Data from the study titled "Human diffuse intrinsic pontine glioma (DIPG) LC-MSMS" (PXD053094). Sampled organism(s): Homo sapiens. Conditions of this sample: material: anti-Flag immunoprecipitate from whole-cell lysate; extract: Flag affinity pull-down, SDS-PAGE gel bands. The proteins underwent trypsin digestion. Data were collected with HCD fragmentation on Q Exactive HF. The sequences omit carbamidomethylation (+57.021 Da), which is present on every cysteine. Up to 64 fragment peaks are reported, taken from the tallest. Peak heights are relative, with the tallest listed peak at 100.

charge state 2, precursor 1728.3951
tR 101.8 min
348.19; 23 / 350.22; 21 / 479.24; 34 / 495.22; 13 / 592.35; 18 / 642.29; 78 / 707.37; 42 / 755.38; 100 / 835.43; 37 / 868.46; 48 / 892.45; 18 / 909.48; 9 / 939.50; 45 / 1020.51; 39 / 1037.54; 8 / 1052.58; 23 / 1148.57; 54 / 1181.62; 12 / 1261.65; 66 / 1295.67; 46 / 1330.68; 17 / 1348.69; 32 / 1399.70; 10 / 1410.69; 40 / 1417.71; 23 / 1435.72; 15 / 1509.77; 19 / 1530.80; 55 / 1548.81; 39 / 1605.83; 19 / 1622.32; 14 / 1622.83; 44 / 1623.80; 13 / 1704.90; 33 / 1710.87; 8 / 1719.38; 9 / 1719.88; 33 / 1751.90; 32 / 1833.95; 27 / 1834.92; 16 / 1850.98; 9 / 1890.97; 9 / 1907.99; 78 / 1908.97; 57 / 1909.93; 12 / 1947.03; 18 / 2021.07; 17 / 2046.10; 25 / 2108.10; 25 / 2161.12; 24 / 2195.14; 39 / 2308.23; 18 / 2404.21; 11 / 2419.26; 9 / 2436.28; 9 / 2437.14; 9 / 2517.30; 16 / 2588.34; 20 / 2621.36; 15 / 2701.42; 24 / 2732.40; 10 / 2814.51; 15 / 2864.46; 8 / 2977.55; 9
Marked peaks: 348.19 [y3] | 350.22 [b3] | 479.24 [y4] | 495.22 [int(HELD)] | 592.35 [b5] | 642.29 [y5] | 707.37 [b6] | 755.38 [y6] | 835.43 [b7] | 868.46 [y7] | 892.45 [b8] | 939.50 [y8] | 1020.51 [b9] | 1052.58 [y9] | 1148.57 [b10] | 1181.62 [y10] | 1261.65 [b11] | 1295.67 [y11] | 1330.68 [b12-H2O] | 1348.69 [b12] | 1410.69 [y12] | 1417.71 [b13-H2O] | 1435.72 [b13] | 1509.77 [y13] | 1530.80 [b14-H2O] | 1548.81 [b14] | 1605.83 [b15] | 1622.32 [y29++] | 1622.83 [y14] | 1704.90 [b16] | 1719.38 [prec-H2O++] | 1719.88 [prec-NH3++] | 1751.90 [y15] | 1833.95 [b17] | 1850.98 [y16] | 1890.97 [y17-NH3] | 1907.99 [y17] | 1947.03 [b18] | 2021.07 [y18] | 2046.10 [b19] | 2108.10 [y19] | 2161.12 [b20] | 2195.14 [y20] | 2308.23 [y21] | 2404.21 [b22] | 2419.26 [y22-NH3] | 2436.28 [y22] | 2517.30 [b23] | 2588.34 [b24] | 2621.36 [y24] | 2701.42 [b25] | 2732.40 [y25-NH3] | 2814.51 [b26] | 2864.46 [y26] | 2977.55 [b27]
Putative peptide: IVHELDQGQQLSSIGVELVDNELAILYMNSK
Confidence in the match: 0.99
Calculated monoisotopic mass: 3454.7654 Da
Error: +3.0 ppm
Intensity explained: 92%
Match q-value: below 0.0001
Observed mass: 3454.776 Da